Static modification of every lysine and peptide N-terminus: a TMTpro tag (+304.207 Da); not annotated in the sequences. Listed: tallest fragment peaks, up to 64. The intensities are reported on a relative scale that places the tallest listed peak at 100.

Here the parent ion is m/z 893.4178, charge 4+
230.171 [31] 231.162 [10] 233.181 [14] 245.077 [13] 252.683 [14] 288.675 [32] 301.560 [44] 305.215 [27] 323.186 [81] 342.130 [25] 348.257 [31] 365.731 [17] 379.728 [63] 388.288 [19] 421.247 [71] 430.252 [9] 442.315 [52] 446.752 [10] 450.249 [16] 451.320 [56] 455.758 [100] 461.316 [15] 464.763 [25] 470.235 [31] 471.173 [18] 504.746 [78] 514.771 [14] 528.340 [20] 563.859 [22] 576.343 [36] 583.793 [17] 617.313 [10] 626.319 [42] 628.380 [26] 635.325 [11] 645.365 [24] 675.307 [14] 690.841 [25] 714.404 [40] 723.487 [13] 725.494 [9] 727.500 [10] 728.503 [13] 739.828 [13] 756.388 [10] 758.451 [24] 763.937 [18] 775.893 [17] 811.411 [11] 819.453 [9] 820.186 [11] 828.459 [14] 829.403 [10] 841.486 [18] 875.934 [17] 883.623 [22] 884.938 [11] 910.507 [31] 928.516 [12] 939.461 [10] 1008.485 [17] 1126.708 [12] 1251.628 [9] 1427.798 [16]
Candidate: RDS(+79.97)LT(+79.97)S(+79.97)PEDELGAEVGDEAGDKK
Match confidence: 99%
Mass error: +0.6 ppm | Intensity explained: 46% | Taxon: Mus musculus
Fragment ions: 231.162 is b1++, 245.077 is internal-ED, 288.675 is b2++, 305.215 is tag ion, 323.186 is b3-H3PO4++, 342.130 is internal-PED, 379.728 is b4-H3PO4++, 442.315 is y2++, 451.320 is y1, 461.316 is b1, 470.235 is b5-H3PO4++, 471.173 is internal-PEDE, 528.340 is y4++, 563.859 is y5++, 576.343 is b2, 628.380 is y6++, 645.365 is b3-H3PO4, 714.404 is y8++, 758.451 is b4-H3PO4, 763.937 is y9++, 819.453 is y10-H2O++, 828.459 is y10++, 883.623 is y2, 939.461 is b5-H3PO4, 1126.708 is y5, 1427.798 is y8

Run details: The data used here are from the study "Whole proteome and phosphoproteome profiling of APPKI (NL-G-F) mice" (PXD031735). The sample comes from Mus musculus. Conditions of this sample: material: brain. Enzyme: trypsin. Fragmentation: HCD; instrument: Q Exactive HF.